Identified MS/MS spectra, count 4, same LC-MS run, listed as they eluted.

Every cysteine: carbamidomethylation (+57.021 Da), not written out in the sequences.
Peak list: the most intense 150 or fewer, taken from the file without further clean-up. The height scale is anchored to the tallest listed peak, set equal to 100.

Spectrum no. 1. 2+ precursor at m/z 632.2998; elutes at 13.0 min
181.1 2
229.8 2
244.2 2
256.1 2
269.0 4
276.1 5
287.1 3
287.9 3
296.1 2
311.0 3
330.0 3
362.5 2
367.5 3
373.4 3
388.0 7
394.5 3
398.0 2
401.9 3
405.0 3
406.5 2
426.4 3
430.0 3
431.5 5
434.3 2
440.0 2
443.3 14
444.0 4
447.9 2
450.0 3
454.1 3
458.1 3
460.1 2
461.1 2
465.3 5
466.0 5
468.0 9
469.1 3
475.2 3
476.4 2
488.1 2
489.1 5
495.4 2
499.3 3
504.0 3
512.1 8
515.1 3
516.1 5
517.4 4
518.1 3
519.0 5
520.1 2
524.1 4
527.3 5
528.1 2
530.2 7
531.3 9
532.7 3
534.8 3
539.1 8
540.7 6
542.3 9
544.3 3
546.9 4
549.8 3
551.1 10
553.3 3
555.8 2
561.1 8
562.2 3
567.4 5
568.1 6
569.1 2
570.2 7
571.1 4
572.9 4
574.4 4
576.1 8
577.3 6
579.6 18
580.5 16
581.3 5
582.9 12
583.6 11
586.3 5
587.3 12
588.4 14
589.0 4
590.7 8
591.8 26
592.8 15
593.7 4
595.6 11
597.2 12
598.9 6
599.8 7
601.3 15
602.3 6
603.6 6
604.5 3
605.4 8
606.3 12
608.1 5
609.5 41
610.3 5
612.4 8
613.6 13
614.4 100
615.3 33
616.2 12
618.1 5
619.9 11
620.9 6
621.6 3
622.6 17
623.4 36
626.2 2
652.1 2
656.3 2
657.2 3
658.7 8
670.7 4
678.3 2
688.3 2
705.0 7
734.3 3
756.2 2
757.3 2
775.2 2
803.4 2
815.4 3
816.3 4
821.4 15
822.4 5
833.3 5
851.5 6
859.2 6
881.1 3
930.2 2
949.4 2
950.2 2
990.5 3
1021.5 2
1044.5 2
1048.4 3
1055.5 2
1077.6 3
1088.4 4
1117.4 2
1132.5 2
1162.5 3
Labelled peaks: b(3) = 244.2 | b(5) = 443.3 | b(7) = 587.3 | y(12)++ = 597.2 | prec-H2O++ = 623.4 | y(8) = 821.4 | y(8) M+1 = 822.4 | b(11) = 990.5 | y(11) = 1077.6
Matches:
1) ADGAQSGTSSQVR	90%
Precursor mass error: -0.0 ppm
Bonds covered: 6 of 12
Measured neutral mass: 1262.585 Da

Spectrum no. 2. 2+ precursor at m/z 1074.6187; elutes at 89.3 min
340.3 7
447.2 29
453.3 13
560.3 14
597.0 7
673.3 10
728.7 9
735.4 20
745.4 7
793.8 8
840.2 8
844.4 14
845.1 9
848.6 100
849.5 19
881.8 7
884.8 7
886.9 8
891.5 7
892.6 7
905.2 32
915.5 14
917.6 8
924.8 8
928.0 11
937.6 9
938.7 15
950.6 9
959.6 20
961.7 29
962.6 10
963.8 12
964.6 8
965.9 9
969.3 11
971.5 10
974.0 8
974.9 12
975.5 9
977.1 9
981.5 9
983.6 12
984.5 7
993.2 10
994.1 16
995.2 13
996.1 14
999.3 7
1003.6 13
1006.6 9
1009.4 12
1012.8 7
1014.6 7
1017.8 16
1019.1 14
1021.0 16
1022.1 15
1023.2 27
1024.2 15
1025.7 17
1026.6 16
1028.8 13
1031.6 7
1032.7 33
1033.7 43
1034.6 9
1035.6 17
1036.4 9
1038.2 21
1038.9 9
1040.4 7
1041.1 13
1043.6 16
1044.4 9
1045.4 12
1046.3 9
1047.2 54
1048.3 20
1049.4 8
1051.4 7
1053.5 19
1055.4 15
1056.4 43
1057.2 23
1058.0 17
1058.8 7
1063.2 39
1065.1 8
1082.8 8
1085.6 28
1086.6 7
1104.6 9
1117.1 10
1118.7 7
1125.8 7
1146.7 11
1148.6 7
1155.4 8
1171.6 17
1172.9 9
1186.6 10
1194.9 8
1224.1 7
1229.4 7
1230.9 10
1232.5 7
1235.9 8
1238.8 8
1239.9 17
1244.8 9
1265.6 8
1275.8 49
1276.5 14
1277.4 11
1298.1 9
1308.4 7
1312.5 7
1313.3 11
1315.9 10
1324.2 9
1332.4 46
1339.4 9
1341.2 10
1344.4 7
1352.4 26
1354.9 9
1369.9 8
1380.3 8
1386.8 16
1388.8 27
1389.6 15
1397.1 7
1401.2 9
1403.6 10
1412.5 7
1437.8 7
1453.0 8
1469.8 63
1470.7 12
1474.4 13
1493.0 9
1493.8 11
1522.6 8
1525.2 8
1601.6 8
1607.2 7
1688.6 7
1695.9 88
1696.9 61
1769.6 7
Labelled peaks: b(3) = 340.3 | b(4) = 453.3 | y(14)++ = 735.4 | y(16)++ = 848.6 | y(17)++ = 905.2 | y(18)++ = 961.7 | a(9) = 1035.6 | y(11) = 1085.6 | y(11) M+1 = 1086.6 | y(12) = 1186.6 | y(14) = 1469.8 | y(14) M+1 = 1470.7 | y(16) = 1695.9 | y(16) M+1 = 1696.9
Matches:
1) IILLPEPWTPESGLVTAALK	90%
Precursor mass error: -0.6 ppm
Bonds covered: 6 of 19
Measured neutral mass: 2147.223 Da

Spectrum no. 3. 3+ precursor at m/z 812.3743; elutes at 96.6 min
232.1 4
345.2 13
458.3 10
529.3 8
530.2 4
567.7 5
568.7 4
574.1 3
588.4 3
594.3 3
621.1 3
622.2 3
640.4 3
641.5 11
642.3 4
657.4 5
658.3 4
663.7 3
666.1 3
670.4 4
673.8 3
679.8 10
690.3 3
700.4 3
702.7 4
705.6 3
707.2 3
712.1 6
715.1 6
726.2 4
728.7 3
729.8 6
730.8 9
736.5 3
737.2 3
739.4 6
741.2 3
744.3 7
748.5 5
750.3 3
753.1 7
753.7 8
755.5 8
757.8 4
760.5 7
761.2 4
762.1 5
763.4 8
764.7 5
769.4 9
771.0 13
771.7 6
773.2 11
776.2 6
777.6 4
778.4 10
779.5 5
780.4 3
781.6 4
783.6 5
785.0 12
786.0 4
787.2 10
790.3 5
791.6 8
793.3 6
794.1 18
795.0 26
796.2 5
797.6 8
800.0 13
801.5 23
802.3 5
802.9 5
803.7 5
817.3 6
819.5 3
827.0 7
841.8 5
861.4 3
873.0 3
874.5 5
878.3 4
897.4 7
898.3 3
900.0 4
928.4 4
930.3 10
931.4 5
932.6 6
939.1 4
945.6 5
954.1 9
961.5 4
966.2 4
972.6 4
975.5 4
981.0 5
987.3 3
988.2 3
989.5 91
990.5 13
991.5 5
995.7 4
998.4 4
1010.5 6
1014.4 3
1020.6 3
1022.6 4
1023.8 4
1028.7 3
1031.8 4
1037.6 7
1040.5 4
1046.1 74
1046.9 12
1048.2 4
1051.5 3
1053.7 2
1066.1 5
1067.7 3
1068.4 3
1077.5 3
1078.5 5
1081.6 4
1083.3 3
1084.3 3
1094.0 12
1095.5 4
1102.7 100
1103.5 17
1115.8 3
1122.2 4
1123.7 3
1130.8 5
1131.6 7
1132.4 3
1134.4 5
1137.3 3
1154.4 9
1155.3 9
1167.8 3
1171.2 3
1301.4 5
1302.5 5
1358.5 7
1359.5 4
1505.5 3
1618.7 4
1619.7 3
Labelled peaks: y(2) = 232.1 | y(3) = 345.2 | y(4) = 458.3 | y(5) = 529.3 | y(11)++ = 641.5 | y(6) = 657.4 | b(13)++ = 679.8 | b(14)++ = 753.7 | y(7) = 817.3 | b(8) = 897.4 | b(8) M+1 = 898.3 | y(8) = 930.3 | y(8) M+1 = 931.4 | b(17)++ = 954.1 | b(18)++ = 989.5 | b(19)++ = 1046.1 | y(9) = 1077.5 | b(10) = 1083.3 | b(20)++ = 1102.7 | b(11) = 1154.4 | b(12) = 1301.4 | b(12) M+1 = 1302.5 | b(13) = 1358.5 | b(13) M+1 = 1359.5 | b(14) = 1505.5 | b(15) = 1618.7 | b(15) M+1 = 1619.7
Matches:
1) ADFGNYNDDAAFGFLCQALLGR	90%
Precursor mass error: -0.1 ppm
Bonds covered: 12 of 21
Measured neutral mass: 2434.101 Da

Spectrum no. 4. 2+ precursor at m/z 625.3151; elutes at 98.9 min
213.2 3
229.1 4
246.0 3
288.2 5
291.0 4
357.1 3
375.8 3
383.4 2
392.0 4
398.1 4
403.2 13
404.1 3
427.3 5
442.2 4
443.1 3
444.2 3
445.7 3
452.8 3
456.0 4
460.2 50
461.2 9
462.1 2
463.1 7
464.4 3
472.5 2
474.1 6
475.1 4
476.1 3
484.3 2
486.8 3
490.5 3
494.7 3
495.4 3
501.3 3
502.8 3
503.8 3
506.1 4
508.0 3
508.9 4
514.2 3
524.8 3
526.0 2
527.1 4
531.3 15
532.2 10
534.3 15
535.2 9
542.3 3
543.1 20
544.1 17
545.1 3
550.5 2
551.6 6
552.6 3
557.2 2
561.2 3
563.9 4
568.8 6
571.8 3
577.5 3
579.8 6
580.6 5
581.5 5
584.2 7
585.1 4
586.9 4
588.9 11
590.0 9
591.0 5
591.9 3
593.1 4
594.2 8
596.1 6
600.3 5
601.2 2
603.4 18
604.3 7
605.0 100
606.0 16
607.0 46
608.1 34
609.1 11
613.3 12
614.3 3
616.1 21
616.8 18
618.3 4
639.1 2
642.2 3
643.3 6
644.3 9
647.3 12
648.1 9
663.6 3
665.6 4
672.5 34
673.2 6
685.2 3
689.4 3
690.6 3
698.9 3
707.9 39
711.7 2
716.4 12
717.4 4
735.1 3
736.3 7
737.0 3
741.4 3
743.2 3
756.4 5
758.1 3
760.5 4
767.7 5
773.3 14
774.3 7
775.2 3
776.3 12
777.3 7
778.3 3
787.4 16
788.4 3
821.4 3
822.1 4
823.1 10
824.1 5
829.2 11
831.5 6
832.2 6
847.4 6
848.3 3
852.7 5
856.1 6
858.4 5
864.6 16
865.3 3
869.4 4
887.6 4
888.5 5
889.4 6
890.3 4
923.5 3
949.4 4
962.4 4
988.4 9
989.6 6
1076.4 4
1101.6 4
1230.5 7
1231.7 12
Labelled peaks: y(2) = 288.2 | y(3) = 403.2 | y(3) M+1 = 404.1 | b(4) = 463.1 | b(5) = 534.3 | y(5) = 603.4 | y(5) M+1 = 604.3 | b(6) = 647.3 | y(6) = 716.4 | y(6) M+1 = 717.4 | b(7) = 776.3 | b(7) M+1 = 777.3 | y(7) = 787.4 | y(7) M+1 = 788.4 | b(8) = 847.4 | b(8) M+1 = 848.3 | b(9) = 962.4
Matches:
1) [+42.0106]-AFMAALEADLR	99%
Precursor mass error: -1.3 ppm
Bonds covered: 6 of 10
Measured neutral mass: 1248.616 Da

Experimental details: The proteins had been digested by trypsin. Fragmentation was done with CID. Fragment m/z values are accurate only to about 0.5.